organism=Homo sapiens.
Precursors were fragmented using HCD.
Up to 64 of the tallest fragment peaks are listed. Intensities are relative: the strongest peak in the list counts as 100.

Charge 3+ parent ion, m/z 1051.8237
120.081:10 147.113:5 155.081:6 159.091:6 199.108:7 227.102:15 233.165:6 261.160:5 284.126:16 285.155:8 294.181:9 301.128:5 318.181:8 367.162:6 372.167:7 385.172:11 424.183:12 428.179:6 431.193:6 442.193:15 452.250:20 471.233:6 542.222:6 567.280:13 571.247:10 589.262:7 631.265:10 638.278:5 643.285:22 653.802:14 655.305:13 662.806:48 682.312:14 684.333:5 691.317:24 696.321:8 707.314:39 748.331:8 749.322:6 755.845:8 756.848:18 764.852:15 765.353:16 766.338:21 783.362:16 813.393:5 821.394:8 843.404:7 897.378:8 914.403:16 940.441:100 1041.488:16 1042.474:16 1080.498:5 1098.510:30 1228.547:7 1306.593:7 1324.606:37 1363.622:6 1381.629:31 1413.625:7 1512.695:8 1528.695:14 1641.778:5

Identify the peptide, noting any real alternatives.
{"GAPSENNIMQWNAVIFGPEGTPFEDGTFK": "almost certain"}

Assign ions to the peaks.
[(120.081, "immonium F"), (147.113, "y1"), (155.081, "internal GP"), (159.091, "immonium W"), (199.108, "internal TP"), (227.102, "internal PE"), (233.165, "internal IF-CO"), (261.160, "internal IF"), (284.126, "internal GPE"), (285.155, "internal NAV"), (294.181, "y2"), (301.128, "internal WN"), (318.181, "internal IFG"), (372.167, "internal WNA"), (385.172, "internal APSE"), (424.183, "b5-H2O"), (428.179, "internal PSEN"), (431.193, "internal FGPE"), (442.193, "b5"), (452.250, "y4"), (471.233, "internal WNAV"), (542.222, "internal PSENN"), (567.280, "y5"), (653.802, "y12-H2O++"), (655.305, "internal PSENNI"), (662.806, "y12++"), (682.312, "y13-H2O++"), (691.317, "y13++"), (696.321, "y6"), (755.845, "y14-H2O++"), (764.852, "y14++"), (765.353, "b8-H2O"), (766.338, "b8-NH3"), (783.362, "b8"), (821.394, "y15++"), (897.378, "b9-NH3"), (914.403, "b9"), (940.441, "y8"), (1041.488, "y9"), (1080.498, "y10-H2O"), (1098.510, "y10"), (1228.547, "b11"), (1306.593, "y12-H2O"), (1324.606, "y12"), (1363.622, "y13-H2O"), (1381.629, "y13"), (1413.625, "b13"), (1512.695, "b14"), (1528.695, "y14"), (1641.778, "y15")]